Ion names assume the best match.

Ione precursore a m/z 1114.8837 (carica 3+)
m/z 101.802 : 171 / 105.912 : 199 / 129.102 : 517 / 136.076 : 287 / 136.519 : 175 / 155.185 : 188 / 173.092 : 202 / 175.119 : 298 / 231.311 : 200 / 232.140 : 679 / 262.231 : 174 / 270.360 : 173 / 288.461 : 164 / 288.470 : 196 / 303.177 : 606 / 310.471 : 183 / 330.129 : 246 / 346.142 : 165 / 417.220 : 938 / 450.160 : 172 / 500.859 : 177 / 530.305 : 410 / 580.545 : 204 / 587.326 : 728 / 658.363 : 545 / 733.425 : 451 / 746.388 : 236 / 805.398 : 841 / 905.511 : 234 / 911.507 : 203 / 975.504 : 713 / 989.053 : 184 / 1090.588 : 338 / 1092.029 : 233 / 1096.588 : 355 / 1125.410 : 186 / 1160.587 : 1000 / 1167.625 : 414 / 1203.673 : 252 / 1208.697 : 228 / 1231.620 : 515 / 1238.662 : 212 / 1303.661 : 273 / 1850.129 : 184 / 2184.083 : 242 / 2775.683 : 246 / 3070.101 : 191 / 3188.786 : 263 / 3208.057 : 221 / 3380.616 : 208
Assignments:
175.119  y1+ +R
232.140  y2+ +G
303.177  y3+ +A
417.220  y4+ +N
530.305  y5+ +I
587.326  y6+ +G
658.363  y7+ +A
805.398  y8+ +M[Oxidation]
975.504  y10+ +GI
1160.587  y12+ +GQ
1231.620  y13+ +A
733.425  b6+
905.511  b8+ +TA
1090.588  b10+ +GQ
1203.673  b11+ +I
1092.029  b21++
911.507  y10-CH4SO+
1096.588  y12-CH4SO+
1167.625  y13-CH4SO+
1238.662  y14-CH4SO+
173.092  internal TA
330.129  internal EEA
136.076  imm. Y
Proposed peptide: KITNLYTAGQINGTSGYEEAAGQGIM[Oxidation]AGINAGR, probability 90%
Molecular formula: C141H228N42O50S
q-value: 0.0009
Residues the ladder does not order: K1-Y6, T7-A8, G9-Q10, N12-A20, G22-Q23, G24-I25

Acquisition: Taxonomy: Bacillus subtilis subsp. subtilis str. 168. Sample details: strain: 168; material: cell debris (insoluble fraction); treatment: in-cell crosslinking with DSSO; fraction: SCX 7, SEC 7. The proteins underwent trypsin digestion. Analysis was carried out on Q Exactive HF.